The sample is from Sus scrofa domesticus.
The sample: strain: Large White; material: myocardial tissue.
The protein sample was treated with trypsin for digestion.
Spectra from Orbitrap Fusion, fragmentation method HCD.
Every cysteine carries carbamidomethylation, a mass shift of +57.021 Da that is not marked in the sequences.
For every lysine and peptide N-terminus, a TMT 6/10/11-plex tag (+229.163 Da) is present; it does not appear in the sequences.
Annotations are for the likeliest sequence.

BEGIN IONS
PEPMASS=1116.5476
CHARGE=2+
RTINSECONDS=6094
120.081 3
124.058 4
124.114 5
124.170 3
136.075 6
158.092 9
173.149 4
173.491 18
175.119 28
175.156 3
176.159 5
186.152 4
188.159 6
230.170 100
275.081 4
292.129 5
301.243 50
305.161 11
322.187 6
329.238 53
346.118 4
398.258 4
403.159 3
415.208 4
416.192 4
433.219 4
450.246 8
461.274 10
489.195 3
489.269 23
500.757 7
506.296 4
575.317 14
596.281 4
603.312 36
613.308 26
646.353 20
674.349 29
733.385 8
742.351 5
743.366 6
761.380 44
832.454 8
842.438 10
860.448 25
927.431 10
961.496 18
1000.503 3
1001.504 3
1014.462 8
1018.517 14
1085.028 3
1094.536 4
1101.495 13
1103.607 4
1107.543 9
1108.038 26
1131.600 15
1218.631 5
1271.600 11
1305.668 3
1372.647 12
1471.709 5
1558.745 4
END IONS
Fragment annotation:
m/z 120.08: imm(F)
m/z 136.08: imm(Y)
m/z 158.09: y1-NH3
m/z 175.12: y1
m/z 230.17: whole tag
m/z 275.08: int. CN
m/z 292.13: int. YQ
m/z 301.24: a1
m/z 305.16: y2-NH3
m/z 322.19: y2
m/z 329.24: b1
m/z 346.12: int. CNA
m/z 433.22: y3-NH3
m/z 450.25: y3
m/z 461.27: a2
m/z 489.27: b2
m/z 575.32: a3
m/z 596.28: y4-NH3
m/z 603.31: b3
m/z 613.31: y4
m/z 646.35: a4
m/z 674.35: b4
m/z 733.39: a5
m/z 742.35: y5
m/z 743.37: b5-H2O
m/z 761.38: b5
m/z 832.45: a6
m/z 842.44: b6-H2O
m/z 860.45: b6
m/z 927.43: y7
m/z 961.50: b7
m/z 1000.50: b8-H2O
m/z 1001.50: b8-H2O isotope
m/z 1014.46: y8
m/z 1018.52: b8
m/z 1101.50: y9
m/z 1103.61: a9
m/z 1107.54: p-H2O^2
m/z 1108.04: p-NH3^2
m/z 1131.60: b9
m/z 1218.63: b10
m/z 1271.60: y11
m/z 1305.67: b11
m/z 1372.65: y12
m/z 1471.71: y13
m/z 1558.75: y14
Likeliest peptide: VCNASVTGLSSGQEYQFR
Confidence in the match: 0.99
Alternative assignments: none in contention
Modifications: only the fixed ones; Theoretical neutral mass: 2231.0844 Da; Error: -1.7 ppm; Share of listed intensity explained: 89%; Cleavages seen: 16 of 17; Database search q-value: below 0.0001; Observed mass: 2231.081 Da